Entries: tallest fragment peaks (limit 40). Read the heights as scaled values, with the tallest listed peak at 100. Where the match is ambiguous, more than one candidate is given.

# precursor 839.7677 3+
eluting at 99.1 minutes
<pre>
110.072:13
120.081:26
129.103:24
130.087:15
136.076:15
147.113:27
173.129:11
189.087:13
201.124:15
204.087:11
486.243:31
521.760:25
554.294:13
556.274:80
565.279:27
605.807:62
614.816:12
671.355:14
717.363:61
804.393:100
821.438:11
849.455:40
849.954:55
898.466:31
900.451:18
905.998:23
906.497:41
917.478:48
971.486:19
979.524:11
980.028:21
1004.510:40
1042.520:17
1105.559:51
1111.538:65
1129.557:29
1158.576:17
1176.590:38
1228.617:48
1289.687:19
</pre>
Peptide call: EVVRSAEEAASVLATSISPEQCIK (99%)
PTMs: none
Error: +0.8 ppm
Share of listed intensity explained: 75%
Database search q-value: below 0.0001
From protein: CLIP-associating protein 2 (Clasp2, Q8BRT1)
Residues: 1150-1173
Neutral mass: 2516.281 Da
Order taken from the database: E1-E8, P19-I23
Ion assignments:
<pre>
110.072:13 <?>
120.081:26 <?>
129.103:24 <y1-H2O>
130.087:15 <y1-NH3>
136.076:15 <?>
147.113:27 <y1>
173.129:11 <?>
189.087:13 <internal TS>
201.124:15 <a2>
204.087:11 <?>
486.243:31 <b9(2+)>
521.760:25 <b10(2+)>
554.294:13 <b5-NH3>
556.274:80 <b11-H2O(2+)>
565.279:27 <b11(2+)>
605.807:62 <b12-H2O(2+)>
614.816:12 <b12(2+)>
671.355:14 <b13(2+)>
717.363:61 <y6>
804.393:100 <y7>
821.438:11 <?>
849.455:40 <?>
849.954:55 <?>
898.466:31 <?>
900.451:18 <b8>
905.998:23 <?>
906.497:41 <?>
917.478:48 <y8>
971.486:19 <b9>
979.524:11 <?>
980.028:21 <?>
1004.510:40 <y9>
1042.520:17 <b10>
1105.559:51 <y10>
1111.538:65 <b11-H2O>
1129.557:29 <b11>
1158.576:17 <y11-H2O>
1176.590:38 <y11>
1228.617:48 <b12>
1289.687:19 <y12>
</pre>

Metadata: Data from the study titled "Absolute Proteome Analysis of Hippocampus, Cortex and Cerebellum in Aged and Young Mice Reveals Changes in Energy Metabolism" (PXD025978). Sample from Mus musculus. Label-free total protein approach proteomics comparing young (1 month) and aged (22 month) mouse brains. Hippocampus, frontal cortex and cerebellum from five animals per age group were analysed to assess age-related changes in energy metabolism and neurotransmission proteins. Sample details: strain: C57BL/10J; extract: SDS lysate, MED FASP LysC and trypsin digest. Peptides were produced with trypsin as the protease. Setup: Q Exactive HF, HCD.